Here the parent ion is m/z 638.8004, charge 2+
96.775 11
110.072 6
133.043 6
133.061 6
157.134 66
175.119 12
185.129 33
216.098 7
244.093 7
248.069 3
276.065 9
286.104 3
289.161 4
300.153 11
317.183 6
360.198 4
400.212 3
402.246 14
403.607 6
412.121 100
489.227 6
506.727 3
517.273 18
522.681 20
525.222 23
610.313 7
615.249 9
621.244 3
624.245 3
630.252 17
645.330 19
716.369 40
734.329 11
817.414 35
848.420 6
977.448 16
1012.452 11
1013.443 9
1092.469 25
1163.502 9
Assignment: LADC(cam)TAQDLNR (0.99)
Modified residues: carbamidomethylation on C4; Chemical formula: C50H85N17O20S; Mass error: -1.2 ppm; Share of listed intensity explained: 56%; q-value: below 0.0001; From protein: DNA topoisomerase 4 subunit B (parE, P20083); Organism: Escherichia coli; Order not fixed by the main ion series: none
Matched peaks:
175.119  y_1
289.161  y_2
402.246  y_3
517.273  y_4
645.330  y_5
716.369  y_6
817.414  y_7
977.448  y_8
489.227  y_8 2+
1092.469  y_9
1163.502  y_10
185.129  b_2
300.153  b_3
157.134  a_2
216.098  int(QD-CO)
244.093  int(QD)
248.069  int(DC(cam)-CO)
276.065  int(DC(cam))
133.043  imm C(cam)

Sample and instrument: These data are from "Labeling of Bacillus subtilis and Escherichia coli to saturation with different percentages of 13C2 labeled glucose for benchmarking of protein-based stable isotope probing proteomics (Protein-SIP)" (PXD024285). Species in the dataset: Escherichia coli and Bacillus subtilis subsp. subtilis 6051-HGW. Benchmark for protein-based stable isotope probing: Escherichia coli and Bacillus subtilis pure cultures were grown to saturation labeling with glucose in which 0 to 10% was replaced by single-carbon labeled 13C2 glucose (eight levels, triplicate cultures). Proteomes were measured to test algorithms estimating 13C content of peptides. Conditions of this sample: strain: K12; material: cells; medium: M9 minimal medium with glucose; treatment: glucose-2-13C labeling; dose: 0% 13C2 glucose (natural abundance). The protease used was trypsin. The mass spectrometer used was Q Exactive Plus, with HCD as the fragmentation method.